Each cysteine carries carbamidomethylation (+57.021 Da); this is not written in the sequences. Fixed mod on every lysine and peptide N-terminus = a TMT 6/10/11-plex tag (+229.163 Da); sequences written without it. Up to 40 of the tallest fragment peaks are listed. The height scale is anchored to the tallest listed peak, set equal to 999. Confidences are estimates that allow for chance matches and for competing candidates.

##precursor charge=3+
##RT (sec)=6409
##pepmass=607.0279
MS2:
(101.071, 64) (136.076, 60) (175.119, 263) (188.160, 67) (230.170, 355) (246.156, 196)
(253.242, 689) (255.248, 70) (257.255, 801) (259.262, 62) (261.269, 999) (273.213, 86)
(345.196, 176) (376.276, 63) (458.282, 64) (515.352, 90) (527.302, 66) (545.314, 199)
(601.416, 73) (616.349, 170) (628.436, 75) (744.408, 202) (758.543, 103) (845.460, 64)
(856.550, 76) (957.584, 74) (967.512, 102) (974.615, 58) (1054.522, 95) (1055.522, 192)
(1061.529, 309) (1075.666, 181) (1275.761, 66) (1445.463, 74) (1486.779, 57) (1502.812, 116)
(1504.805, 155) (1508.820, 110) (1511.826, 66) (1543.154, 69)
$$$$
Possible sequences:
#1 DLSAQTTDLIKR | secure, 99%
PTMs: only the fixed ones | Chemical formula: C73[13C]8H141N19[15N]2O25 | Calculated monoisotopic mass: 1818.0617 Da | Share of listed intensity explained: 38% | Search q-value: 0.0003 | Source protein: Laminin, beta 1 (MGAL_10B068290, A0A8B6D042) | Species: Mytilus galloprovincialis | Measured neutral mass: 1818.062 Da
Annotation: {"y(1)": 175.119, "y(4)": 758.543, "y(6)": 974.615, "y(7)": 1075.666, "b(1)": 345.196, "b(2)": 458.282, "b(3)": 545.314, "b(4)": 616.349, "b(5)": 744.408, "b(6)": 845.460, "b(8)": 1061.529, "y(2)-NH3": 515.352, "y(3)-NH3": 628.436, "y(5)-NH3": 856.550, "y(6)-NH3": 957.584, "b(3)-H2O": 527.302, "immonium Q": 101.071, "whole tag": 230.170}

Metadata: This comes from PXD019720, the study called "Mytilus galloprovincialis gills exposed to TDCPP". Material from Mytilus galloprovincialis was analysed. Gill proteins extracted in urea/thiourea/CHAPS, pooled (4 gills), acetone-precipitated, reduced, alkylated, trypsin-digested, TMT6plex-labelled, high-pH reversed-phase fractionated (8 fractions); nanoLC-MS/MS on an LTQ Orbitrap Elite. Conditions of this sample: run type: fraction series; material: gills; mixed conditions: control, solvent control (acetone) and TDCPP 10 µg/L at 7 and 28 days; extract: high pH reversed-phase peptide fraction; fraction: fraction 5. Digestion protease: trypsin. The experiment used LTQ Orbitrap Elite as its mass spectrometer.